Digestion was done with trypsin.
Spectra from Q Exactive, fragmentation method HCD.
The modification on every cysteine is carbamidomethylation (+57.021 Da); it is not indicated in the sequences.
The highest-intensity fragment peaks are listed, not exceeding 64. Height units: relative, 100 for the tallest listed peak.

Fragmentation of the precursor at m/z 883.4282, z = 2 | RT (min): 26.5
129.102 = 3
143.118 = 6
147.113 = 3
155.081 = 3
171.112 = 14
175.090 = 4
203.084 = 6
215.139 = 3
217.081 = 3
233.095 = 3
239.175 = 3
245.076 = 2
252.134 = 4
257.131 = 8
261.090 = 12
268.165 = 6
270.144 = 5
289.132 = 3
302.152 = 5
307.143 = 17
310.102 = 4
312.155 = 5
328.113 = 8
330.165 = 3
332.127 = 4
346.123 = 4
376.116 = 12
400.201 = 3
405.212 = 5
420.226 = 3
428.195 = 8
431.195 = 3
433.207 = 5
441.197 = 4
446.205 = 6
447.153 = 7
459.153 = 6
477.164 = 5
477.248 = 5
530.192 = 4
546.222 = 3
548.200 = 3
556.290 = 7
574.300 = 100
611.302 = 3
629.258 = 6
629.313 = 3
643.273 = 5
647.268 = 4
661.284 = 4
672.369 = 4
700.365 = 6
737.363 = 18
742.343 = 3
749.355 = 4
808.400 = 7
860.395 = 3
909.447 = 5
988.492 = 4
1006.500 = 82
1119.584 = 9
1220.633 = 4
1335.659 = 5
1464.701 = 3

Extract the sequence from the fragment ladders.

Charge 2+ and m/z 883.4282 put the neutral mass of the precursor at 1764.842 Da.

For the y series, read from the C-terminus and start from water plus a proton (19.018):
y1 147.113: +128.095 = K
y2 307.143: +160.030 = C(+57.02)
y3 420.226: +113.083 = L/I
y4 477.248: +57.022 = G
y5 574.300: +97.052 = P
y6 737.363: +163.063 = Y
y7 808.400: +71.037 = A
y8 909.447: +101.047 = T
y9 1006.500: +97.053 = P
y10 1119.584: +113.084 = L/I
y11 1220.633: +101.049 = T
y12 1335.659: +115.026 = D
y13 1464.701: +129.042 = E
Final y -> MH+: 301.15 = a gap (residues unknown)

Here is the b series, read from the N-terminus and starting from a proton (1.007):
b2 171.112: +170.105 = a mass that would fit A + V, or G + L/I
b3 302.152: +131.040 = M
b4 431.195: +129.043 = E
b5 546.222: +115.027 = D
b6 647.268: +101.046 = T

That gives {170.105}MEDTLPTAYPGLCK; these steps do not settle the rest. Mass does not tell L from I, so L stands for either.

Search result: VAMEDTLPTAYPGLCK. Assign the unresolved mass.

VA weighs 170.106, for the gap of 170.105.
Calculated mass 1764.843 Da; observed 1764.842 Da.

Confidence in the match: 99%
Peak labels: 147.113: y1; 307.143: y2; 420.226: y3; 477.248: y4; 574.300: y5; 737.363: y6; 808.400: y7; 909.447: y8; 1006.500: y9; 1119.584: y10; 1220.633: y11; 1335.659: y12; 1464.701: y13; 171.112: b2; 302.152: b3; 431.195: b4; 546.222: b5; 647.268: b6; 129.102: y1-H2O; 289.132: y2-H2O; 988.492: y9-H2O; 629.258: b6-H2O; 742.343: b7-H2O; 143.118: a2; 155.081: int PG; 175.090: int AM-CO; 203.084: int AM; 215.139: int TL; 217.081: int DT; 233.095: int ME-CO; 245.076: int ED; 252.134: int PTA-H2O; 261.090: int ME; 268.165: int PGL; 270.144: int PTA; 312.155: int DTL-H2O; 328.113: int EDT-H2O; 330.165: int DTL; 332.127: int AME; 346.123: int EDT; 376.116: int MED; 428.195: int PGLC; 433.207: int PTAY; 447.153: int AMED; 477.164: int MEDT